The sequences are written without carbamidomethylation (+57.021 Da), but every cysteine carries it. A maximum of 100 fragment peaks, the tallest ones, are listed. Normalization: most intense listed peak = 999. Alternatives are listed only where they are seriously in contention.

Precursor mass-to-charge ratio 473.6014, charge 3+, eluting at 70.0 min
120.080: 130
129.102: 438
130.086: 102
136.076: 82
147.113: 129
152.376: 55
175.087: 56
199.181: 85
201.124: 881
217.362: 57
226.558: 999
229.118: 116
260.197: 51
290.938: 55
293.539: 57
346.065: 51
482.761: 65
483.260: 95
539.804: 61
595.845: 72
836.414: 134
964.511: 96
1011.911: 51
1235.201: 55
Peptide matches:
* DILLKNEFDALK (0.90)
Mods: none; Formula: C65H107N15O20; Theoretical neutral mass: 1417.7817 Da; Mass error: +0.5 ppm; Matched intensity: 56%; Bonds covered: 5 of 11; Measured neutral mass: 1417.782 Da; Residues whose order the peaks leave open: D1-I2, N6-A10
Assigned peaks: y1 147.11, y2 260.20, y7 836.41, y8 964.51, y8(2+) 482.76, y10(2+) 595.85, b2 229.12, y1-H2O 129.10, y1-NH3 130.09, a2 201.12, imm(F) 120.08

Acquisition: Species of origin: Fomitopsis pinicola. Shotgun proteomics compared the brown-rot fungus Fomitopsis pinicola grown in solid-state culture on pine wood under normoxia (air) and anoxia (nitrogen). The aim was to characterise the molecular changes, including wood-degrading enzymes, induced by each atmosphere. The peptides result from digestion with trypsin. Acquired on Orbitrap Exploris 480.